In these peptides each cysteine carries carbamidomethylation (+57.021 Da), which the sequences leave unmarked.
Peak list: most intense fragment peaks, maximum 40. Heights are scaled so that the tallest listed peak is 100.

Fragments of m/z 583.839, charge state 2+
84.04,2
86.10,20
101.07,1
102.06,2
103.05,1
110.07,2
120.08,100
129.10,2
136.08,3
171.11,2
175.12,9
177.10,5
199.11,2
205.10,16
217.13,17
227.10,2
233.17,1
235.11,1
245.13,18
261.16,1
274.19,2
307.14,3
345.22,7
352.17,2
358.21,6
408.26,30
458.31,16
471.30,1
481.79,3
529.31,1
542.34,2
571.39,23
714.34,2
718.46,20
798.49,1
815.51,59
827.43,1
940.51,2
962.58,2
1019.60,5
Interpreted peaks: 120.08 Imm-F; 815.51 y7; 408.26 y7^2+; 571.39 y5; 86.10 Imm-L/I; 718.46 y6; 245.13 internal FP; 217.13 internal FP-CO; 458.31 y4; 205.10 b2; 175.12 y1; 345.22 y3; 358.21 internal PFI; 177.10 a2; 1019.60 y9; 481.79 y8^2+; 352.17 b3; 962.58 y8; 274.19 y2; 542.34 internal PFILA; 171.11 internal AV; 471.30 internal PFIL; 798.49 y7-NH3; 233.17 internal FI-CO; 261.16 internal FI
Rank 1: FGFPFILAVR
Confidence in the match: 0.99
Mods: none
Molecular formula: C60H87N13O11
Calculated monoisotopic mass: 1165.6648 Da
Explained intensity: 93%
Cleavages seen: 9 of 9
Precursor neutral mass: 1165.663 Da
Stretches of unproven order: none

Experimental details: The specimen is from Cupriavidus necator H16. Sample details: strain: H16 (DSM 428); genome: GCA_000009285.2; material: whole cells; setting: chemostat steady state; medium: minimal medium, ammonium limitation (fructose carbon source); dilution rate: 0.20 per hour. Enzyme used for proteolysis: trypsin. Instrument used: Q Exactive HF. Fragmentation used: HCD.